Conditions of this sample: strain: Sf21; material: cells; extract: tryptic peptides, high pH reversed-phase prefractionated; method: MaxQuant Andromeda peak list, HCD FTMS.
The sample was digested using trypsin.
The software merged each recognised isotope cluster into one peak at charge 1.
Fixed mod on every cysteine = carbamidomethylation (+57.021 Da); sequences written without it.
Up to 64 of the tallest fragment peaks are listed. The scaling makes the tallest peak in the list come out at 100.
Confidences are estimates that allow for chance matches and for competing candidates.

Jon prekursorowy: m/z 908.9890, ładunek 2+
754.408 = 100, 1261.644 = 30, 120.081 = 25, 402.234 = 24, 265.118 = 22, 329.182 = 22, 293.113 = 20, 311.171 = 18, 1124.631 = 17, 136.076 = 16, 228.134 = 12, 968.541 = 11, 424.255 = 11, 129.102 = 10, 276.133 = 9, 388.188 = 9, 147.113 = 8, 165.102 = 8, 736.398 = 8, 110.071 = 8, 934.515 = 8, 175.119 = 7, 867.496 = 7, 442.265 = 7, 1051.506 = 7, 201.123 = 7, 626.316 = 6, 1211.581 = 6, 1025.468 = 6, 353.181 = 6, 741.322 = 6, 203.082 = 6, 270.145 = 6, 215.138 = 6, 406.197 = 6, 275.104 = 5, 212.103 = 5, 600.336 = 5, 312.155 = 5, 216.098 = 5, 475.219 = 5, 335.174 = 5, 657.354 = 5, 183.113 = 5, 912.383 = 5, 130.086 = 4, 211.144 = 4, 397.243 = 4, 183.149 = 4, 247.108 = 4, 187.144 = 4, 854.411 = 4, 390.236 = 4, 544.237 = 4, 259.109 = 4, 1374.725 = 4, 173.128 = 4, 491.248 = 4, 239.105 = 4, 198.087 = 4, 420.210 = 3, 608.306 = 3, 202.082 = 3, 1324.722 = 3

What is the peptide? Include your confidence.
EYLSSLGVTIPGPTPSAK (confident)

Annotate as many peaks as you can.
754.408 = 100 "y8", 1261.644 = 30 "?", 120.081 = 25 "?", 402.234 = 24 "y4", 265.118 = 22 "a2", 329.182 = 22 "?", 293.113 = 20 "b2", 311.171 = 18 "?", 1124.631 = 17 "y12", 136.076 = 16 "Y immonium", 228.134 = 12 "?", 968.541 = 11 "y10", 424.255 = 11 "?", 129.102 = 10 "y1-H2O", 276.133 = 9 "?", 388.188 = 9 "b3-H2O", 147.113 = 8 "y1", 165.102 = 8 "?", 736.398 = 8 "y8-H2O", 110.071 = 8 "?", 934.515 = 8 "?", 175.119 = 7 "?", 867.496 = 7 "y9", 442.265 = 7 "?", 1051.506 = 7 "?", 201.123 = 7 "y2-NH3", 626.316 = 6 "?", 1211.581 = 6 "?", 1025.468 = 6 "?", 353.181 = 6 "internal PGPT", 741.322 = 6 "?", 203.082 = 6 "?", 270.145 = 6 "?", 215.138 = 6 "internal TI", 406.197 = 6 "b3", 275.104 = 5 "b2-H2O", 212.103 = 5 "?", 600.336 = 5 "y6", 312.155 = 5 "?", 216.098 = 5 "?", 475.219 = 5 "b4-H2O", 335.174 = 5 "?", 657.354 = 5 "y7", 183.113 = 5 "?", 912.383 = 5 "?", 130.086 = 4 "y1-NH3", 211.144 = 4 "internal IP", 397.243 = 4 "?", 183.149 = 4 "internal IP-CO", 247.108 = 4 "?", 187.144 = 4 "internal TI-CO", 854.411 = 4 "?", 390.236 = 4 "?", 544.237 = 4 "?", 259.109 = 4 "?", 1374.725 = 4 "?", 173.128 = 4 "?", 491.248 = 4 "?", 239.105 = 4 "?", 198.087 = 4 "?", 420.210 = 3 "?", 608.306 = 3 "?", 202.082 = 3 "?", 1324.722 = 3 "?"